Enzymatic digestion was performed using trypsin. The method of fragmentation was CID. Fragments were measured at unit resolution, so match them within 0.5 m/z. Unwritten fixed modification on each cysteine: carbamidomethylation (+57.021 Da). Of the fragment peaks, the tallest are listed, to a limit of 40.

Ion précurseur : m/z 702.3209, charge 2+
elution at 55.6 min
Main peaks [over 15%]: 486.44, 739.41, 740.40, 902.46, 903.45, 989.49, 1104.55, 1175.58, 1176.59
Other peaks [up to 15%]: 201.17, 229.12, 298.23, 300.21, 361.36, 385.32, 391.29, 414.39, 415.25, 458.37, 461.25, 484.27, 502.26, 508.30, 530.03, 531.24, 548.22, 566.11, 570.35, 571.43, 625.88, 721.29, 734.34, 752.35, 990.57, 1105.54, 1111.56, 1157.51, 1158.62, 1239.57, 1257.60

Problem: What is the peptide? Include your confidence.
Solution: VEADSYSGSM[Oxidation]TLK
Estimated confidence: 0.99

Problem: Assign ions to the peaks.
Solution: a2 = 201.17 | b2 = 229.12 | b3 = 300.21 | y3 = 361.36 | b4 = 415.25 | b5-H2O = 484.27 | y9-H2O++ = 486.44 | b5 = 502.26 | y4 = 508.30 | b7-H2O = 734.34 | y7 = 739.41 | y7 isotope = 740.40 | b7 = 752.35 | y8 = 902.46 | y8 isotope = 903.45 | y9 = 989.49 | y9 isotope = 990.57 | y10 = 1104.55 | y10 isotope = 1105.54 | y11-H2O = 1157.51 | y11 = 1175.58 | y11 isotope = 1176.59 | b12-H2O = 1239.57 | b12 = 1257.60